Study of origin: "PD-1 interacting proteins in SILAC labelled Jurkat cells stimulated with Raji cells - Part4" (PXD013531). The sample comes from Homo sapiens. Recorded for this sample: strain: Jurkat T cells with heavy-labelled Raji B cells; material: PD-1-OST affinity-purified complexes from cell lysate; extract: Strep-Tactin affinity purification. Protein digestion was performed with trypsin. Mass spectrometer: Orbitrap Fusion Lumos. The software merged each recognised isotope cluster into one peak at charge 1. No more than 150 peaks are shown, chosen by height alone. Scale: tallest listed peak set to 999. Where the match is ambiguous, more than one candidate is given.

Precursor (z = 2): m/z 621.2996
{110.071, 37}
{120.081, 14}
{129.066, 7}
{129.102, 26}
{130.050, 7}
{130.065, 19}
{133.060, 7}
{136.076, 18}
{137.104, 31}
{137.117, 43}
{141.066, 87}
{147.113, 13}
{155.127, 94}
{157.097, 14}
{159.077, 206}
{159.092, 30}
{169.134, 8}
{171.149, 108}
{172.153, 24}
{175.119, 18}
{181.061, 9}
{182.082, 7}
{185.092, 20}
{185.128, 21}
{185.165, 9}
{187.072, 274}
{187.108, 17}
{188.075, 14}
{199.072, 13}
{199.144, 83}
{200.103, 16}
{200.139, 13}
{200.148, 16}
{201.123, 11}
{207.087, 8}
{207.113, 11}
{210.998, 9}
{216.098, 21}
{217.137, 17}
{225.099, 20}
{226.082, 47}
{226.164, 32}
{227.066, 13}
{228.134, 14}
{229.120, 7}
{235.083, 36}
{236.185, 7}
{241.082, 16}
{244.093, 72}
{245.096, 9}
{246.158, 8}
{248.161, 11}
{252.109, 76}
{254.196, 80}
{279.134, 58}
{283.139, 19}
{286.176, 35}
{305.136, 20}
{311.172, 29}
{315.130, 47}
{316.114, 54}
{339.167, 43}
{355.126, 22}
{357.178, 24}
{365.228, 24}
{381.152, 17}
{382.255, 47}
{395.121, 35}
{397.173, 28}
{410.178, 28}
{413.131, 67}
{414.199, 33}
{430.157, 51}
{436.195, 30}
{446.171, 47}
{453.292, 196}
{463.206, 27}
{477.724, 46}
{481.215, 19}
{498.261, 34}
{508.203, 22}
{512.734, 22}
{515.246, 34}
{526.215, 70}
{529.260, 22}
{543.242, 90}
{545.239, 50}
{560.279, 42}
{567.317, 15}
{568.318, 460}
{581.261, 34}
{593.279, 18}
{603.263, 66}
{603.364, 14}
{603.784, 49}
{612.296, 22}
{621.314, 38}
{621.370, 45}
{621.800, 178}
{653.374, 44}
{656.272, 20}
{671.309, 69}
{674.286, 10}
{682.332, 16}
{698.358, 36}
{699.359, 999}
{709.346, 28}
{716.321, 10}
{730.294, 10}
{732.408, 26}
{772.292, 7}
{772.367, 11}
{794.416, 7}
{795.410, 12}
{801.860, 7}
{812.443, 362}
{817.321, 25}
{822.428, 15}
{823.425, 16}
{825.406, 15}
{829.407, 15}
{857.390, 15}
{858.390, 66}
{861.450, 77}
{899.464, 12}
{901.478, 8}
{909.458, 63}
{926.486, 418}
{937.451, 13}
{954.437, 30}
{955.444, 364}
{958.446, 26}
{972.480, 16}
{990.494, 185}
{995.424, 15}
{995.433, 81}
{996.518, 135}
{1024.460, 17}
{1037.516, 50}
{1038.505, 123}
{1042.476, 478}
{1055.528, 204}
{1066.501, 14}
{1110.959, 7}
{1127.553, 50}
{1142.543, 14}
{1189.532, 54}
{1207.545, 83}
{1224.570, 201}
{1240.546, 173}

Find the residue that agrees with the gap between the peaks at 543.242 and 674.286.
Gap: 131.044 | Match: methionine (M) | Residue mass: 131.040

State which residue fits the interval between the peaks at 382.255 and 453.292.
A gap of 71.037 fits alanine (A), residue mass 71.037.

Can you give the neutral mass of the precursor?
Using (m/z − 1.00728) × 2, the mass is 1240.585 Da.

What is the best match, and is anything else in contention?
GEENLMDAQVK(+8.01) (prob. 99%)

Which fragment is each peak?
155.127 (y1); 254.196 (y2); 382.255 (y3); 453.292 (y4); 568.318 (y5); 699.359 (y6); 812.443 (y7); 926.486 (y8); 1055.528 (y9); 187.072 (b2); 316.114 (b3); 430.157 (b4); 543.242 (b5); 674.286 (b6); 137.117 (y1-H2O); 236.185 (y2-H2O); 365.228 (y3-NH3); 682.332 (y6-NH3); 795.410 (y7-NH3); 909.458 (y8-NH3); 1037.516 (y9-H2O); 1038.505 (y9-NH3); 413.131 (b4-NH3); 526.215 (b5-NH3); 656.272 (b6-H2O); 159.077 (a2); 515.246 (a5); 612.296 (prec-H2O++); 200.103 (int AQ); 200.139 (int NL-CO); 216.098 (int EN-CO); 226.082 (int EN-H2O); 228.134 (int NL); 244.093 (int EN); 315.130 (int DAQ); 339.167 (int ENL-H2O); 357.178 (int ENL); 414.199 (int DAQV); 446.171 (int MDAQ); 188.075 (b2 M+1); 245.096 (int EN M+1)

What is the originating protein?
T-complex protein 1 subunit theta (CCT8, P50990), residues 271 to 281.